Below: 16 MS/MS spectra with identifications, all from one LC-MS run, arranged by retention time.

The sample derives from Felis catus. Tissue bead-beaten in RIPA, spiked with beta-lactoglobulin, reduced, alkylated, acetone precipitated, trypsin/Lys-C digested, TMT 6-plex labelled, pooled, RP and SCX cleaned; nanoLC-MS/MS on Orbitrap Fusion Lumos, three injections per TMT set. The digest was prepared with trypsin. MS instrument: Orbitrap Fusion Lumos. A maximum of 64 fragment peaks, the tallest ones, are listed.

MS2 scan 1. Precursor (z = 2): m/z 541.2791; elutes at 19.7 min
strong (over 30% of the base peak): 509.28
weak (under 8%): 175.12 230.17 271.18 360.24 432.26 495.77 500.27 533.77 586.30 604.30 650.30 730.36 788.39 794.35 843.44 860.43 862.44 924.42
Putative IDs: {"[+229.1629]-ASM[+15.9949]DGSLR": "90%"}
Peak assignments: 175.12 y1, 432.26 y4, 650.30 b4, 794.35 b6, 271.18 y2-NH3, 586.30 b4-CH4SO, 730.36 b6-CH4SO, 843.44 b7-CH4SO, 360.24 a2, 509.28 prec-CH4SO++, 230.17 whole tag

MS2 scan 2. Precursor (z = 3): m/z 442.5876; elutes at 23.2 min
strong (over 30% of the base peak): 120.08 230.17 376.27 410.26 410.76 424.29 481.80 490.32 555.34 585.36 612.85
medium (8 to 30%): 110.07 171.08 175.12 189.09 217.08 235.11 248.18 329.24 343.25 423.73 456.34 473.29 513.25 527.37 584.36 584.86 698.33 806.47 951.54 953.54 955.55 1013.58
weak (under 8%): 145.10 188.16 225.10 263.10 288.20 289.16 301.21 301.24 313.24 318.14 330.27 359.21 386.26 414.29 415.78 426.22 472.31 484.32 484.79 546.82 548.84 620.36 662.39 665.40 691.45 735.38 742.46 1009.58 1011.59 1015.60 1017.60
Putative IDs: {"[+229.1629]-ILATGGASHNR": "90%"}
Peak assignments: 175.12 y1, 289.16 y2, 426.22 y3, 513.25 y4, 698.33 y7, 343.25 b1, 456.34 b2, 527.37 b3, 742.46 b6, 110.07 immonium H, 230.17 whole tag

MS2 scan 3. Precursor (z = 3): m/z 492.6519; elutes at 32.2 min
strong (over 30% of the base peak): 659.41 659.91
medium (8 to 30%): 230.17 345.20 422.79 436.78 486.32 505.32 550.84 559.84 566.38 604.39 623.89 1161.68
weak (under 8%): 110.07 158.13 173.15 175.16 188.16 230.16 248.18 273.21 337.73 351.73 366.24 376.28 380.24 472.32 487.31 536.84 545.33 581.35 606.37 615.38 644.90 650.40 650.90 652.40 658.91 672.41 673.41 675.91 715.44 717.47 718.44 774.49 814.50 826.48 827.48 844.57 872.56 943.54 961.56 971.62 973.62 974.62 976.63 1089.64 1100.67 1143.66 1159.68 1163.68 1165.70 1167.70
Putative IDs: {"[+229.1629]-DK[+229.1629]GLVEK[+229.1629]": "99%"}
Peak assignments: 376.28 y1, 505.32 y2, 604.39 y3, 717.47 y4, 774.49 y5, 566.38 y6++, 345.20 b1, 351.73 b2++, 380.24 b3++, 872.56 b4, 436.78 b4++, 971.62 b5, 486.32 b5++, 1100.67 b6, 550.84 b6++, 487.31 y2-H2O, 844.57 a4, 230.17 whole tag

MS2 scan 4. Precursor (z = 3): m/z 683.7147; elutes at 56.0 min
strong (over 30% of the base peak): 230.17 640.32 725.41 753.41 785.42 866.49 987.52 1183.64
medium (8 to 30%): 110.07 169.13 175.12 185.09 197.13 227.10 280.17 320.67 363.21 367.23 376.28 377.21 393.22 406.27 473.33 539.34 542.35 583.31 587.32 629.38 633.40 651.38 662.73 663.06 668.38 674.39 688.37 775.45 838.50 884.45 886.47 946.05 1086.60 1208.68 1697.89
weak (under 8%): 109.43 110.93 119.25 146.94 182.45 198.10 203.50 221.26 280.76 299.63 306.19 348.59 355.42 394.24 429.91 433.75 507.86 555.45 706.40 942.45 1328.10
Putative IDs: {"[+229.1629]-HSEGLLPVTTPTAVNQR": "99%"}
Peak assignments: 175.12 y1, 587.32 y5, 688.37 y6, 785.42 y7, 393.22 y7++, 886.47 y8, 987.52 y9, 1183.64 y11, 367.23 b1, 583.31 b3, 640.32 b4, 320.67 b4++, 753.41 b5, 377.21 b5++, 866.49 b6, 433.75 b6++, 725.41 a5, 838.50 a6, 169.13 internal PV-CO, 197.13 internal PV, 110.07 immonium H, 230.17 whole tag

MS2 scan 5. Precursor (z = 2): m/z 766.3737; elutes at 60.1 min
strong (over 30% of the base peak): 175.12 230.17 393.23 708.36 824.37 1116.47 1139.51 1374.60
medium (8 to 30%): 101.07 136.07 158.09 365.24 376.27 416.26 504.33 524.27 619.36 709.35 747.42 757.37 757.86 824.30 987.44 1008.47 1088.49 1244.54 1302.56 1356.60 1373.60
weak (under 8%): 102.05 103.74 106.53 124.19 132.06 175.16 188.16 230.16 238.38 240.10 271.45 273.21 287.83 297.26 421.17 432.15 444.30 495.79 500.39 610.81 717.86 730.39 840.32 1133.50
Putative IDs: {"[+229.1629]-YMGQDYEQLR": "99%"}
Peak assignments: 175.12 y1, 416.26 y3, 708.36 y5, 1008.47 y8, 1139.51 y9, 393.23 b1, 524.27 b2, 709.35 b4, 824.37 b5, 987.44 b6, 1116.47 b7, 1244.54 b8, 158.09 y1-NH3, 365.24 a1, 1088.49 a7, 757.37 prec-H2O++, 757.86 prec-NH3++, 421.17 internal YEQ, 432.15 internal MGQD, 101.07 immonium Q, 102.05 immonium E, 136.07 immonium Y, 230.17 whole tag

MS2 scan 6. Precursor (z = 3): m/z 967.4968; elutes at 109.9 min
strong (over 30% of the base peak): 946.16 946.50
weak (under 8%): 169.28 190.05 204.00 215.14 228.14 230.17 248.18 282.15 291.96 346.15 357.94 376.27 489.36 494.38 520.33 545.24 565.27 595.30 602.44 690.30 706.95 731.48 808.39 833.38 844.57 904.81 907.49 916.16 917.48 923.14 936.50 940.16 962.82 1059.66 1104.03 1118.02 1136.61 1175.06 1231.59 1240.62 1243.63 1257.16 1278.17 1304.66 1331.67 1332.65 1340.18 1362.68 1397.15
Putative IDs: {"[+42.0106]-M[+15.9949]RPGEERPLEGGAC[+57.0215]SGVSQLELLK[+229.1629]": "90%"}
Peak assignments: 376.27 y1, 489.36 y2, 602.44 y3, 731.48 y4, 844.57 y5, 1059.66 y7, 1136.61 y19++, 1278.17 y22++, 190.05 b1, 346.15 b2, 936.50 y16-H2O++, 282.15 b2-CH4SO, 565.27 b5-CH4SO, 946.16 prec-CH4SO+++, 230.17 whole tag, 946.50 prec-CH4SO+++ iso1

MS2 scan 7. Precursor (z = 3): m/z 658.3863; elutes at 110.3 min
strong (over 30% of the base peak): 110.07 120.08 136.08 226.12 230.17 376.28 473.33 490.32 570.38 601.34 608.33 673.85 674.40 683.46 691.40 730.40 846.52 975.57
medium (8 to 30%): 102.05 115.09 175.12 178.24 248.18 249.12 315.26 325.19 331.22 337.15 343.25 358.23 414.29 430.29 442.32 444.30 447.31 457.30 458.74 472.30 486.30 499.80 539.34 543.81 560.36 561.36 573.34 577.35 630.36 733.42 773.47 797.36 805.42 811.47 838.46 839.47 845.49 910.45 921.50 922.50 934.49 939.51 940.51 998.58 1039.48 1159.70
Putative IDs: {"[+229.1629]-QVLLYEPQVNSPK[+229.1629]": "99%"}
Peak assignments: 376.28 y1, 473.33 y2, 560.36 y3, 674.40 y4, 773.47 y5, 998.58 y7, 499.80 y7++, 358.23 b1, 457.30 b2, 570.38 b3, 683.46 b4, 846.52 b5, 975.57 b6, 325.19 internal PQV, 102.05 immonium E, 136.08 immonium Y, 230.17 whole tag

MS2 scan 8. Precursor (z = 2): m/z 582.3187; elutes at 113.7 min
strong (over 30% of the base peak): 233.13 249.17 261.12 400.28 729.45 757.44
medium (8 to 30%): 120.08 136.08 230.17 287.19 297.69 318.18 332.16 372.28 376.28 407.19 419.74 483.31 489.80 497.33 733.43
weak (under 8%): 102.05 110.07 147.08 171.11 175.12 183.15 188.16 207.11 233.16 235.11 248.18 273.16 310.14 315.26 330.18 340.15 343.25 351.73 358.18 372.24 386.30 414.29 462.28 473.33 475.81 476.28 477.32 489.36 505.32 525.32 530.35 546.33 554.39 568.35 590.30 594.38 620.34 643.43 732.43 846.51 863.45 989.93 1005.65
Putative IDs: {"[+229.1629]-GIPPYPYAG": "99%"}
Peak assignments: 147.08 y2, 310.14 y3, 407.19 y4, 287.19 b1, 400.28 b2, 497.33 b3, 594.38 b4, 757.44 b5, 372.28 a2, 729.45 a5, 332.16 internal PYA, 358.18 internal PPY, 136.08 immonium Y, 230.17 whole tag

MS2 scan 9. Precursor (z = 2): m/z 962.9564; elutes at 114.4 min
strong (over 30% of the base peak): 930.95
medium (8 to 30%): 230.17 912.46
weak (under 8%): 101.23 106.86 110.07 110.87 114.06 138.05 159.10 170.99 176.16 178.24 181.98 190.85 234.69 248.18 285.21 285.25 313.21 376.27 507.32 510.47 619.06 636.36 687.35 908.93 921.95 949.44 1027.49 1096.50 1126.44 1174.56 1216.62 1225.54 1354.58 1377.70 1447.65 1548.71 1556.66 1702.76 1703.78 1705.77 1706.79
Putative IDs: {"[+229.1629]-M[+15.9949]TGSEFDFEEMK[+229.1629]": "99%"}
Peak assignments: 376.27 y1, 507.32 y2, 636.36 y3, 912.46 y5, 1027.49 y6, 1174.56 y7, 1447.65 y10, 1548.71 y11, 687.35 b5-CH4SO, 949.44 b7-CH4SO, 930.95 prec-CH4SO++, 230.17 whole tag

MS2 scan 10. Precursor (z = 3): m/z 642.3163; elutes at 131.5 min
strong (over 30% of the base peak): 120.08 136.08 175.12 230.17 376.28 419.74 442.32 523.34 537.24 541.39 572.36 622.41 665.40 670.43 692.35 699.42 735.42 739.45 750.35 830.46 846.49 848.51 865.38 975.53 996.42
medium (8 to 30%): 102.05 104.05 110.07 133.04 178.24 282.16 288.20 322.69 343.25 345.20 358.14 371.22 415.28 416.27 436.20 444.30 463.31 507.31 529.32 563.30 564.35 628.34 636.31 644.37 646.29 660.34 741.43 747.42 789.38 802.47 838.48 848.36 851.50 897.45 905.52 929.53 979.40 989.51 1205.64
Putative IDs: {"[+229.1629]-SVM[+15.9949]EPM[+15.9949]SLEAWLDR": "90%"}
Peak assignments: 175.12 y1, 660.34 y5, 789.38 y6, 989.51 y8, 416.27 b2, 563.30 b3, 692.35 b4, 636.31 prec-H2O+++, 102.05 immonium E, 104.05 immonium M, 230.17 whole tag

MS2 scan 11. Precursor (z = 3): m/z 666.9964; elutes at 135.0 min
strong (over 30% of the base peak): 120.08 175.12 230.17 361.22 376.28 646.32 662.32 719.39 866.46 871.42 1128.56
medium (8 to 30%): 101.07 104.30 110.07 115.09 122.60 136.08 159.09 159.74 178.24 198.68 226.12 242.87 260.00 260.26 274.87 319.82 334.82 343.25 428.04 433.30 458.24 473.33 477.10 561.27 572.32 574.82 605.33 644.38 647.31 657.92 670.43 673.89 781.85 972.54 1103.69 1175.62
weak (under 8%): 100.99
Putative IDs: {"[+229.1629]-VGGEFFFDPQPTDASR": "90%"}
Peak assignments: 175.12 y1, 646.32 y6, 871.42 y8, 572.32 b4, 719.39 b5, 866.46 b6, 1128.56 b8, 101.07 immonium Q, 120.08 immonium F, 230.17 whole tag

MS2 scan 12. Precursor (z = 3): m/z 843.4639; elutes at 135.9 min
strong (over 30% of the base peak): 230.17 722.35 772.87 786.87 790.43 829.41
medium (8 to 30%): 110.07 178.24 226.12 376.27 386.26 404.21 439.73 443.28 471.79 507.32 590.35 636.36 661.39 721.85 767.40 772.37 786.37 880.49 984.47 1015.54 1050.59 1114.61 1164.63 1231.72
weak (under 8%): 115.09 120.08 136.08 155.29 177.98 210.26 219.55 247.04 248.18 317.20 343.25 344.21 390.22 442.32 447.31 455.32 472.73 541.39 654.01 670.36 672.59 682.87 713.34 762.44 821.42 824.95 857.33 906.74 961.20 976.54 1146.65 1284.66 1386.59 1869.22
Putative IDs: {"[+229.1629]-NVFAEPQVLHNGLIMEMK[+229.1629]": "99%"}
Peak assignments: 376.27 y1, 507.32 y2, 636.36 y3, 767.40 y4, 880.49 y5, 1050.59 y7, 1164.63 y8, 344.21 b1, 443.28 b2, 590.35 b3, 661.39 b4, 790.43 b5, 1015.54 b7, 1114.61 b8, 682.87 b10++, 824.95 b13++, 976.54 y6-NH3, 1284.66 y9-NH3, 762.44 a5, 110.07 immonium H, 120.08 immonium F, 230.17 whole tag

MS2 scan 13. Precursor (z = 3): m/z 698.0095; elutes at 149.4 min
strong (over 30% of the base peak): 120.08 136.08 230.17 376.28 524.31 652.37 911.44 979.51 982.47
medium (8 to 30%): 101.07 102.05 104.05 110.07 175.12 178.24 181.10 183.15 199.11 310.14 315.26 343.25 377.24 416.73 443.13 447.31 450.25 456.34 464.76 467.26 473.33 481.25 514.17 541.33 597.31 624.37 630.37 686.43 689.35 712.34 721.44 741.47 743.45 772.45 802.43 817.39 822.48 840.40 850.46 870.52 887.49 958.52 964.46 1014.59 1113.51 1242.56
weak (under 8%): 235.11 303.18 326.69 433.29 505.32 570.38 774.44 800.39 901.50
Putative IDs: {"[+229.1629]-FFQPTEMAAQDFFQR": "99%"}
Peak assignments: 175.12 y1, 303.18 y2, 450.25 y3, 597.31 y4, 712.34 y5, 840.40 y6, 911.44 y7, 982.47 y8, 1113.51 y9, 1242.56 y10, 377.24 b1, 524.31 b2, 652.37 b3, 850.46 b5, 979.51 b6, 964.46 y8-H2O, 624.37 a3, 181.10 internal PT-H2O, 199.11 internal PT, 101.07 immonium Q, 102.05 immonium E, 104.05 immonium M, 120.08 immonium F, 230.17 whole tag

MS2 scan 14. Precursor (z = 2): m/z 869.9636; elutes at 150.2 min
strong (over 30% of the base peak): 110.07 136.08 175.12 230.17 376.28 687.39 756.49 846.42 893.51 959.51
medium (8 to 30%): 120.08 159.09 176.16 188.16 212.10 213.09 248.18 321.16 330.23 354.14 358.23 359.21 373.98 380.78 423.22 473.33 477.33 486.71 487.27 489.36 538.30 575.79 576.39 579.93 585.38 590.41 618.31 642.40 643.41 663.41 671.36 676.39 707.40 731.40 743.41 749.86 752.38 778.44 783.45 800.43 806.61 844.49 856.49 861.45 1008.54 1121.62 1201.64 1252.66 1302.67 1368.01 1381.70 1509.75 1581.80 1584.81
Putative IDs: {"[+229.1629]-QEMIDIIETVYR": "99%"}
Peak assignments: 175.12 y1, 538.30 y4, 893.51 y7, 1008.54 y8, 1121.62 y9, 1252.66 y10, 1381.70 y11, 358.23 b1, 487.27 b2, 618.31 b3, 731.40 b4, 846.42 b5, 959.51 b6, 1201.64 b8, 1302.67 b9, 321.16 y2-NH3, 330.23 a1, 861.45 prec-NH3++, 136.08 immonium Y, 230.17 whole tag

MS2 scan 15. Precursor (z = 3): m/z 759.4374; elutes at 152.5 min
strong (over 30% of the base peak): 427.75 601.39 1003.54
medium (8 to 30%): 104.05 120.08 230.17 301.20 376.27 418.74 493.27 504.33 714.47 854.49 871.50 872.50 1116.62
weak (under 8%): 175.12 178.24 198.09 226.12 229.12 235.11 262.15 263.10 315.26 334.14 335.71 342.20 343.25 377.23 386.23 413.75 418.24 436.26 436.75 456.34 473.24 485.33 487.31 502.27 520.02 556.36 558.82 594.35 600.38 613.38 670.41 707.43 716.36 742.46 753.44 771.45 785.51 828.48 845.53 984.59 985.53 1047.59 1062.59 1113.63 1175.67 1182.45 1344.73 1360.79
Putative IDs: {"[+229.1629]-AALAGGTTMIIDFAIPQK[+229.1629]": "99%"}
Peak assignments: 376.27 y1, 504.33 y2, 601.39 y3, 301.20 y3++, 714.47 y4, 785.51 y5, 1047.59 y7, 485.33 b3, 556.36 b4, 613.38 b5, 670.41 b6, 771.45 b7, 872.50 b8, 1003.54 b9, 1116.62 b10, 1344.73 b12, 487.31 y2-NH3, 854.49 b8-H2O, 985.53 b9-H2O, 226.12 internal PQ, 229.12 internal ID, 235.11 internal DF-CO, 263.10 internal DF, 334.14 internal DFA, 342.20 internal IID, 473.24 internal MIID, 104.05 immonium M, 120.08 immonium F, 230.17 whole tag

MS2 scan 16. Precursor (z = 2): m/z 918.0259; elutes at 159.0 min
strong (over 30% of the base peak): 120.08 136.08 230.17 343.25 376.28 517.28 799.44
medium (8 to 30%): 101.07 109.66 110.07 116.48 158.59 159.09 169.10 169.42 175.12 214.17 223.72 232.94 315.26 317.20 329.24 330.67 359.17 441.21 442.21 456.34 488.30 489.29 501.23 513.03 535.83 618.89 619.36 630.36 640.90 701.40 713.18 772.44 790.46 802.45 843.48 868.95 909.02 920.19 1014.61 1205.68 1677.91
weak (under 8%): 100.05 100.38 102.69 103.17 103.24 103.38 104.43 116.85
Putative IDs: {"[+229.1629]-SAELAAALLSVYLER": "99%"}
Peak assignments: 175.12 y1, 1205.68 y11, 317.20 b1, 517.28 b3, 630.36 b4, 701.40 b5, 772.44 b6, 843.48 b7, 489.29 a3, 909.02 prec-H2O++, 136.08 immonium Y, 230.17 whole tag